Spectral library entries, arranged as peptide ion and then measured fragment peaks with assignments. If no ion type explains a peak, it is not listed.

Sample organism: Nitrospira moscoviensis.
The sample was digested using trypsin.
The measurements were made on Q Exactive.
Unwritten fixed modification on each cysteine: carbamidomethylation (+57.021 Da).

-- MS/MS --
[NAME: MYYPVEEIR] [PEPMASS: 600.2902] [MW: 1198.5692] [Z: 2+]
   mass/charge         height     annotation
--------------------------------------------
        267.11          100.0             a2
        742.41           72.8             y6
        136.08           55.2         imm. Y
        295.11           30.6             b2
        905.47           21.3             y7
        288.20           19.8             y2
        104.05           19.2         imm. M
        371.71           18.9           y6++
         86.10           14.8       imm. L/I
        175.12           14.8             y1
        645.35           12.8             y5
        546.29           12.3             y4
        169.13           12.2 internal PV-CO
        197.13            8.3    internal PV
        455.21            6.9  internal PVEE
        417.24            6.0             y3
        215.14            5.7 internal EI-CO
        326.17            5.0   internal PVE
       1068.53            4.3             y8
        299.14            3.5 internal YY-CO
        458.17            3.3             b3
        233.13            2.9 internal YP-CO
        243.13            2.5    internal EI
        271.17            2.5         y2-NH3
        158.09            2.3         y1-NH3
        261.12            2.3    internal YP
        102.05            1.9         imm. E
         84.04            1.9     imm. E-H2O
        259.09            1.7    internal EE
        888.44            1.7         y7-NH3
        568.30            1.5 internal PVEEI
        327.13            1.3    internal YY
        887.45            1.3         y7-H2O
        453.24            1.2           y7++
        724.39            1.2         y6-H2O
        225.12            1.1 internal EI-H2O
        528.27            1.1         y4-H2O
Probability: 0.99